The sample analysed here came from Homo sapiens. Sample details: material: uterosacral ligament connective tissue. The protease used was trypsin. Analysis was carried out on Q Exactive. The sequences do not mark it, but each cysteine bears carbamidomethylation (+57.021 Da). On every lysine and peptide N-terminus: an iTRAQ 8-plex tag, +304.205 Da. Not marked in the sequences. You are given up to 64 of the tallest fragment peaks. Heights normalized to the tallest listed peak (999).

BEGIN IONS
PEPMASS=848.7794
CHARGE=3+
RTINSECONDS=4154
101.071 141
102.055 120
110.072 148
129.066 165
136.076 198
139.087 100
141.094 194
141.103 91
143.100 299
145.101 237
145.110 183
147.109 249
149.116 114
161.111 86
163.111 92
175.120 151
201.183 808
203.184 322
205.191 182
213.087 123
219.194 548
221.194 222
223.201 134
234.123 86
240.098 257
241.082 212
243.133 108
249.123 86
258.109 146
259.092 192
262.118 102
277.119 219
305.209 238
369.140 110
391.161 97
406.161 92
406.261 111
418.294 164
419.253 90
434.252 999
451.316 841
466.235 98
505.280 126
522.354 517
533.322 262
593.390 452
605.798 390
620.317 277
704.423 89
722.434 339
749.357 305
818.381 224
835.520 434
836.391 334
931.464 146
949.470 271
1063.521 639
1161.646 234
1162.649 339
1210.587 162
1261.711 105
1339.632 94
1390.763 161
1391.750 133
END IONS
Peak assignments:
434.252,b_1
451.316,y_1
1063.521,b_7
522.354,y_2
593.390,y_3
835.520,y_5
722.434,y_4
836.391,b_5
749.357,b_4
620.317,b_3
949.470,b_6
240.098,int(EQ-H2O)
305.209,intact tag
818.381,b_5-H2O
277.119,int(FE)
241.082,int(EE-H2O)
259.092,int(EE)
1210.587,b_8
258.109,int(EQ)
931.464,b_6-H2O
101.071,immonium Q
102.055,immonium E
406.261,a_1
243.133,int(LE)
262.118,int(NF)
391.161,int(NFE)
1339.632,b_9
406.161,int(FEE)
704.423,y_4-H2O
234.123,int(NF-CO)
249.123,int(FE-CO)
What it could be:
  EADESLNFEEQILEAAK (prob. 99%)
Modified residues: only the fixed ones
Calculated mass: 2543.3216 Da
Error: -2.1 ppm
Species: Homo sapiens
Residues the ladder does not order: A2-D3, E10-I12